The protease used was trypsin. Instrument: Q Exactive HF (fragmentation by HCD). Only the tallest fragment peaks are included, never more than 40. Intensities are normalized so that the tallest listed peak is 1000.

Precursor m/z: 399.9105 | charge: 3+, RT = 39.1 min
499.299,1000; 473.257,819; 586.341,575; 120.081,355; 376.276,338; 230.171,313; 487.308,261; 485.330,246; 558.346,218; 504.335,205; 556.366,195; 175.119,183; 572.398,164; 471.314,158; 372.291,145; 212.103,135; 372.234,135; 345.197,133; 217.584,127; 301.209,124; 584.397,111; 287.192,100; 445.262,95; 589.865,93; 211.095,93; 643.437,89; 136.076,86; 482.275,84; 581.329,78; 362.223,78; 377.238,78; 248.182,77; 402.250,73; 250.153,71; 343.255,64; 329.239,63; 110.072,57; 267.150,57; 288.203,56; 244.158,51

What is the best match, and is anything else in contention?
(+229.16)-DQLLPNLR
Match probability: 99%
Runners-up: none found

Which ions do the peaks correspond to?
y1 175.119, internal PN 212.103, cleaved tag 230.171, y4 2+ 250.153, y2 288.203, b1 345.197, y3 402.250, a2 445.262, b2 473.257, y4-NH3 482.275, y4 499.299, a3 558.346, b3 586.341

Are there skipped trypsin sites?
Zero.

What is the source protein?
Pterin-4-alpha-carbinolamine dehydratase (Pcbd1, P61459), residues 14 to 21.

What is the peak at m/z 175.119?
The annotation at m/z 175.119 is y1, which stands for the last residue (R), charge 1+.